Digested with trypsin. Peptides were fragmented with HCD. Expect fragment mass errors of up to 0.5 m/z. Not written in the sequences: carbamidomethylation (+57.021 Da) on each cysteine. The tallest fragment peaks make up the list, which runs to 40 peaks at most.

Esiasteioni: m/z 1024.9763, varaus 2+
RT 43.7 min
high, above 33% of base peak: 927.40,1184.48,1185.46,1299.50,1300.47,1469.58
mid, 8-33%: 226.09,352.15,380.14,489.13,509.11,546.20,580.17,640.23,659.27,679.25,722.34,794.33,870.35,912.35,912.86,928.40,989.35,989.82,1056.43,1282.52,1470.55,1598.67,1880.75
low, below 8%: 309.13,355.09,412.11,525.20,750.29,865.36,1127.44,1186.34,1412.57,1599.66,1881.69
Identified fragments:
mz,ion
489.13,y4+
546.20,y5+
659.27,y6+
870.35,y8+
927.40,y9+
1056.43,y10+
1127.44,y11+
1184.48,y12+
1299.50,y13+
1412.57,y14+
1469.58,y15+
1598.67,y16+
912.35,y19++
1880.75,y20+
989.35,y21++
226.09,b3+
380.14,b5+
580.17,b7+
750.29,b9+
865.36,b10+
1282.52,y13-NH3+
352.15,a5+
722.34,a9+
928.40,y9+ 13C
1185.46,y12+ 13C
1300.47,y13+ 13C
1470.55,y15+ 13C
1599.66,y16+ 13C
1881.69,y20+ 13C
Possible identities:
#1 APGPGAEGLDGAEGPNLGPCGR (prob. 0.99)
Modified residues: only the fixed ones
Molecular formula: C84H133N27O31S
Calculated monoisotopic mass: 2047.9382 Da
Share of listed intensity explained: 86%
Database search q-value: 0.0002
Measured neutral mass: 2047.938 Da